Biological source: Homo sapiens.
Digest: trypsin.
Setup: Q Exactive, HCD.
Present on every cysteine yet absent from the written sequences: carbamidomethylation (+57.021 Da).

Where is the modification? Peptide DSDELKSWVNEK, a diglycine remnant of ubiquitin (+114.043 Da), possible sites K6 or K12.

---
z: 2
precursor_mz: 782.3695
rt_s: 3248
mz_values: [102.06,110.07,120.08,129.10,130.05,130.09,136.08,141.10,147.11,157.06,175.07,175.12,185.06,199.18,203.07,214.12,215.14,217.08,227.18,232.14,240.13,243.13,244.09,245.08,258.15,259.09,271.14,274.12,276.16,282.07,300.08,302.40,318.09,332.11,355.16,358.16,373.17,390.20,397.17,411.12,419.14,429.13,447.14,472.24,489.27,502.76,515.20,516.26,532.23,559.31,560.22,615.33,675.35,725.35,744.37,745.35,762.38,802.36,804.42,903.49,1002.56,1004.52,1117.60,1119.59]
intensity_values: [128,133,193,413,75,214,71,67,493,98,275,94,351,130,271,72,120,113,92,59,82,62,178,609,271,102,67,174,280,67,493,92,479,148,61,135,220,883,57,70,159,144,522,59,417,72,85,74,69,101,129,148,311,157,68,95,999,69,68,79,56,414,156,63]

Localized to K6: DSDELK(+114.04)SWVNEK. For y1+ at 147.11, y4+ at 489.27 and y6+ at 762.38, K6 gives a match and placement on K12 gives none.

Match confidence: confident
Peaks accounted for: y6+ 762.38, y3+ 390.20, internal DE 245.08, b4+ 447.14, b3-H2O+ 300.08, y1+ 147.11, b3+ 318.09, y4+ 489.27, y7+ 1004.52, y1-H2O+ 129.10, b2-H2O+ 185.06, y5+ 675.35, y2+ 276.16, a2+ 175.07, b2+ 203.07, y2-H2O+ 258.15, y3-NH3+ 373.17, y1-NH3+ 130.09, internal NE 244.09, internal SW 274.12, a4+ 419.14, y8+ 1117.60, internal K(+114.04)SWV 615.33, internal SDE 332.11, b4-H2O+ 429.13, internal DEL 358.16, b5+ 560.22, immonium E 102.06, internal EL-CO 215.14, internal DE-CO 217.08, y8++ 559.31, y6-NH3+ 745.35, internal K(+114.04)SW 516.26, internal VN 214.12, y7++ 502.76, a5+ 532.23, b6+ 802.36, y6-H2O+ 744.37, internal EL 243.13, y4-NH3+ 472.24